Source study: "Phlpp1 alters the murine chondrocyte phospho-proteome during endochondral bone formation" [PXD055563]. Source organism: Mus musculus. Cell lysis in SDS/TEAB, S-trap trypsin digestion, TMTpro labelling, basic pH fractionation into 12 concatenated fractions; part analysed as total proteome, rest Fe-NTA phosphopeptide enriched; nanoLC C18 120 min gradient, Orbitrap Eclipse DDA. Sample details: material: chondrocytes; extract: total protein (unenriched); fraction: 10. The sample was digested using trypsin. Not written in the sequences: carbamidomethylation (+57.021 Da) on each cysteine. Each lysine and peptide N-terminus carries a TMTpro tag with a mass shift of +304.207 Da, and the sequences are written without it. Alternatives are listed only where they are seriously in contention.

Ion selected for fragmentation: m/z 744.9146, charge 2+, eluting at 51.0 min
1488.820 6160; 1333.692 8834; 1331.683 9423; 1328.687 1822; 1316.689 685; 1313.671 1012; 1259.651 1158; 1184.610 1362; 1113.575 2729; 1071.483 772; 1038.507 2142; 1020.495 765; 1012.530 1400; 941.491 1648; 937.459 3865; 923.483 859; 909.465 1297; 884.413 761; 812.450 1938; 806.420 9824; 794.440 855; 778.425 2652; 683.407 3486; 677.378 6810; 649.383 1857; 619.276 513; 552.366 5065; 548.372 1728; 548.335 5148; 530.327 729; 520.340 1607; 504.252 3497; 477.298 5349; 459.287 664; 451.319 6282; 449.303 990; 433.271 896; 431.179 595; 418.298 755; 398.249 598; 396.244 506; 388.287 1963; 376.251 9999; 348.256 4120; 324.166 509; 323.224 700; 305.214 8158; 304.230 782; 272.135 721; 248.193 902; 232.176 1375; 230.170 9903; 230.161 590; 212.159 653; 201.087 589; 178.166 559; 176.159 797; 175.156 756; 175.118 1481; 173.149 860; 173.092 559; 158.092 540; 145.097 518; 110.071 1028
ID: ATAEEMTK
Confidence: 99%
Alternatives: none found
Theoretical neutral mass: 1487.8151 Da | Precursor mass error: -0.3 ppm | Bonds covered: 7 of 7 | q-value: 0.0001 | Protein match: Histone deacetylase 2 (Hdac2, P70288) | Protein positions: 60-67 | Order taken from the database: none
What each peak is:
1488.820 6160 parent+; 1333.692 8834 ?; 1331.683 9423 ?; 1328.687 1822 ?; 1316.689 685 ?; 1313.671 1012 ?; 1259.651 1158 ?; 1184.610 1362 ?; 1113.575 2729 y7+; 1071.483 772 ?; 1038.507 2142 b7+; 1020.495 765 b7-H2O+; 1012.530 1400 y6+; 941.491 1648 y5+; 937.459 3865 b6+; 923.483 859 y5-H2O+; 909.465 1297 a6+; 884.413 761 ?; 812.450 1938 y4+; 806.420 9824 b5+; 794.440 855 y4-H2O+; 778.425 2652 a5+; 683.407 3486 y3+; 677.378 6810 b4+; 649.383 1857 a4+; 619.276 513 ?; 552.366 5065 y2+; 548.372 1728 ?; 548.335 5148 b3+; 530.327 729 b3-H2O+; 520.340 1607 a3+; 504.252 3497 ?; 477.298 5349 b2+; 459.287 664 b2-H2O+; 451.319 6282 y1+; 449.303 990 a2+; 433.271 896 ?; 431.179 595 internal-TAEE; 418.298 755 ?; 398.249 598 ?; 396.244 506 ?; 388.287 1963 ?; 376.251 9999 b1+; 348.256 4120 a1+; 324.166 509 ?; 323.224 700 ?; 305.214 8158 intact tag; 304.230 782 ?; 272.135 721 ?; 248.193 902 ?; 232.176 1375 ?; 230.170 9903 ?; 230.161 590 ?; 212.159 653 ?; 201.087 589 internal-AE; 178.166 559 ?; 176.159 797 ?; 175.156 756 ?; 175.118 1481 ?; 173.149 860 ?; 173.092 559 internal-TA; 158.092 540 ?; 145.097 518 internal-TA-CO; 110.071 1028 ?